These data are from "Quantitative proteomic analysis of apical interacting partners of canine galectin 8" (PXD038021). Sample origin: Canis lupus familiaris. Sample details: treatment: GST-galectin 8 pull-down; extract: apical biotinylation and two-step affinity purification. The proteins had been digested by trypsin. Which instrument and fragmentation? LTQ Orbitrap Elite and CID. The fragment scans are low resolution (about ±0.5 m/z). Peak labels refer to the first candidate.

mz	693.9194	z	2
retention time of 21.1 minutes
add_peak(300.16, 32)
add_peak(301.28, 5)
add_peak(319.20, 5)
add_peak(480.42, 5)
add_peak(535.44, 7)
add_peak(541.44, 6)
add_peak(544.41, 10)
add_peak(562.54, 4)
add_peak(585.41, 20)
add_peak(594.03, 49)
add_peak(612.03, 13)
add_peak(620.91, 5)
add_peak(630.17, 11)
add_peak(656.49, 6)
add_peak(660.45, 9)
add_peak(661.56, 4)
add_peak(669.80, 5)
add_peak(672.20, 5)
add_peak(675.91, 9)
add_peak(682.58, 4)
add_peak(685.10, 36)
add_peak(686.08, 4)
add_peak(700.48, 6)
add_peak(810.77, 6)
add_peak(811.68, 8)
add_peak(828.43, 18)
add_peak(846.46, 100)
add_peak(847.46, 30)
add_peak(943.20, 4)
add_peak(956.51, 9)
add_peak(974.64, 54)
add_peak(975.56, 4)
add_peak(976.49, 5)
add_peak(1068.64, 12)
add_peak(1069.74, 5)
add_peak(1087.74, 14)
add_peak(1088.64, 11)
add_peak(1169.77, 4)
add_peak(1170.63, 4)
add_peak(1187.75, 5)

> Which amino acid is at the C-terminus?
Lysine, i.e. K.

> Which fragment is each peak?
[(319.20, "y3+ +TAK"), (660.45, "y6+ +VNK"), (846.46, "y8+ +GE"), (974.64, "y9+ +K"), (1087.74, "y10+ +I"), (594.03, "y11++ +V"), (300.16, "b3+ +TVV"), (541.44, "b5+ +IK"), (1068.64, "b10+"), (620.91, "b12++ +TA"), (828.43, "y8-H2O+"), (956.51, "y9-H2O+"), (612.03, "b12-H2O++"), (544.41, "y10++ or y5-NH3+"), (685.10, "parent-H2O++"), (661.56, "y6+ M+1"), (847.46, "y8+ M+1"), (975.56, "y9+ M+1"), (1088.64, "y10+ M+1")]

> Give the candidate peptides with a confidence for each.
TVVIKGEVNKTAK - firm, 99%